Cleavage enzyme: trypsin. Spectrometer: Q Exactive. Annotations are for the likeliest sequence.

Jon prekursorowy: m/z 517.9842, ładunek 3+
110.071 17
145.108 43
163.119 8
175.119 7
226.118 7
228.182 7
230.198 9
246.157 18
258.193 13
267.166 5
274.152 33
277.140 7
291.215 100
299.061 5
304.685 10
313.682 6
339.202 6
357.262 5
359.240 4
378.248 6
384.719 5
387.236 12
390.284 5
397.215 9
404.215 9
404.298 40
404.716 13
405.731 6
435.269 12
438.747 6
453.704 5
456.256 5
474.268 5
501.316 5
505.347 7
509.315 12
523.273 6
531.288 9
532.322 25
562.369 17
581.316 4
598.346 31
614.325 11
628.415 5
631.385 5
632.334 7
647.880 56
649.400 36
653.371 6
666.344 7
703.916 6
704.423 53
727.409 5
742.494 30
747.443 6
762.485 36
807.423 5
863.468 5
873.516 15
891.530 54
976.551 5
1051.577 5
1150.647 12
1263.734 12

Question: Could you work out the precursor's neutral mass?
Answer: In daltons, 1550.931, from (m/z − 1.00728) × 3.

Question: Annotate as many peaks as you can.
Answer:
y_1+ +K(+144.10)	291.215
y_2+ +L	404.298
y_5+ +PQI	742.494
y_8++ +C(+57.02)HR	598.346
y_9++ +V	647.880
b_1+ +(+144.10)-I	258.193
b_2+ +V	357.262
b_5++ +C(+57.02)HR	405.731
y_4-NH3+	628.415
b_5-NH3++	397.215
a_1+	230.198
int(PQI)	339.202
Imm-H	110.071
tag ion	145.108

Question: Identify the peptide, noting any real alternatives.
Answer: (+144.10)-IVC(+57.02)HRPQILK(+144.10), very strong, 99%

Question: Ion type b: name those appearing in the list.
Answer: b1, b2 and b5.

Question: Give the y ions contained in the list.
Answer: y1, y2, y5, y8 and y9.